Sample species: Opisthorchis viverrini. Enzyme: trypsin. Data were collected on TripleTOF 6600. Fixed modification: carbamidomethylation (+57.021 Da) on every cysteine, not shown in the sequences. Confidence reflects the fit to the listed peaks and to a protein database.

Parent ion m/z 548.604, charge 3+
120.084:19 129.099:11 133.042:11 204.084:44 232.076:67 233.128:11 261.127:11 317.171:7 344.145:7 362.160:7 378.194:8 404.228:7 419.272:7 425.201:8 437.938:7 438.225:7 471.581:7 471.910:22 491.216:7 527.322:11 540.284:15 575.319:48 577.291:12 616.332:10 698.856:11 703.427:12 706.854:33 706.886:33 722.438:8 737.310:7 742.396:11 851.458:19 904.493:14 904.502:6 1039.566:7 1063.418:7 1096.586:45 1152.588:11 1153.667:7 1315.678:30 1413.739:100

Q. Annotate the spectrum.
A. 575.32 [y5]; 703.43 [y6 +K]; 904.50 [y8 +NS]; 1152.59 [y10 +TF]; 1315.68 [y11 +Y]; 471.58 [y12 3+ +P]; 742.40 [y13 2+ +A]; 232.08 [b2 +CA]; 706.85 [b12 2+]; 133.04 [a1]; 204.08 [a2]; 120.08 [imm F]

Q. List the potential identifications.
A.
  CAPYTFNSKPVFGR - 99%